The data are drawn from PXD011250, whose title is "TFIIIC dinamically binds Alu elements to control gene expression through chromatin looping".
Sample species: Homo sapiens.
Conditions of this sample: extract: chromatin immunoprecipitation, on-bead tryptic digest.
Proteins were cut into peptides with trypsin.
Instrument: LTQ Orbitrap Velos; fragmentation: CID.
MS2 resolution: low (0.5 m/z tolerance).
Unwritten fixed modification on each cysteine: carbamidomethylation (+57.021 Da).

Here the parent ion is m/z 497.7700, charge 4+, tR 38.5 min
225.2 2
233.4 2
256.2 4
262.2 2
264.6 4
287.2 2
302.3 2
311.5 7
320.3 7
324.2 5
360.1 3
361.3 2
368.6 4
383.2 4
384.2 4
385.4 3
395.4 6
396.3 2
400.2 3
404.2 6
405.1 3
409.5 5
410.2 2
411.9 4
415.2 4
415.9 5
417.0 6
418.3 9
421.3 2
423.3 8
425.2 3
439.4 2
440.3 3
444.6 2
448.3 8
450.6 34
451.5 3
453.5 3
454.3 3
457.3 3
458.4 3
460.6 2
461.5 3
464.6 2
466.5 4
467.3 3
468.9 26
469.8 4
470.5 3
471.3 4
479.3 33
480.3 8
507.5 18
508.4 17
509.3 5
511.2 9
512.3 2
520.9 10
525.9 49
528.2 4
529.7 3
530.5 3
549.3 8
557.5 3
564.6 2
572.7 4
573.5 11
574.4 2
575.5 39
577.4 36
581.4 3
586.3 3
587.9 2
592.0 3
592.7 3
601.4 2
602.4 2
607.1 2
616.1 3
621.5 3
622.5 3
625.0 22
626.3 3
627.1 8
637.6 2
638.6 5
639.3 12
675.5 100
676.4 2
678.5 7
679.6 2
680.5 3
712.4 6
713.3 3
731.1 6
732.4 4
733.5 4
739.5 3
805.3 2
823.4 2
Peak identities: {"y9^2": 520.9, "y10^2 +L": 577.4, "y12^2 +PV": 675.5, "y12^3": 450.6, "b2 +SH": 225.2, "b4 +SA": 383.2, "b5 +Q": 511.2, "b6 +Q": 639.3, "b8^2 or y11^3": 418.3}
Potential peptides:
#1 SHSAQQPVLVSQTLDIHK (99%)
Modifications: none
Formula: C86H142N26O28
Share of listed intensity explained: 29%
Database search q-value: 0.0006
Protein: Zinc finger transcription factor Trps1 (TRPS1, Q9UHF7)
Residues: 1013-1030
Measured neutral mass: 1987.051 Da
Residues whose order the peaks leave open: S1-H2, S3-A4, P7-V8, V10-K18